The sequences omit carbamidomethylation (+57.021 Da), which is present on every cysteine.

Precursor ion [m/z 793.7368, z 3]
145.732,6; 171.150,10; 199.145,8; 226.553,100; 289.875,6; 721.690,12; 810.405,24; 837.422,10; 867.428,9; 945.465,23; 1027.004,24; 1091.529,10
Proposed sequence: VVQYGVNPQTEVIDYDEVRR 90%
Mods: none
Molecular formula: C104H163N29O35
Calculated mass: 2378.1866 Da
Mass error: +0.8 ppm
Explained intensity: 45%
Cleavages seen: 6 of 19
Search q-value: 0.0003
Organism: Fervidobacterium gondwanense
Measured neutral mass: 2378.189 Da
Labelled peaks:
1027.004,y17++
810.405,y13++
945.465,y16++
837.422,y6
171.150,a2
867.428,y14++
199.145,b2

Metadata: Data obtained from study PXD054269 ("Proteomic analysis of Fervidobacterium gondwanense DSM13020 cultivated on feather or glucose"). The biological material was derived from Fervidobacterium gondwanense DSM 13020. Digestion: trypsin. Tandem mass spectra were obtained on Orbitrap Exploris 480.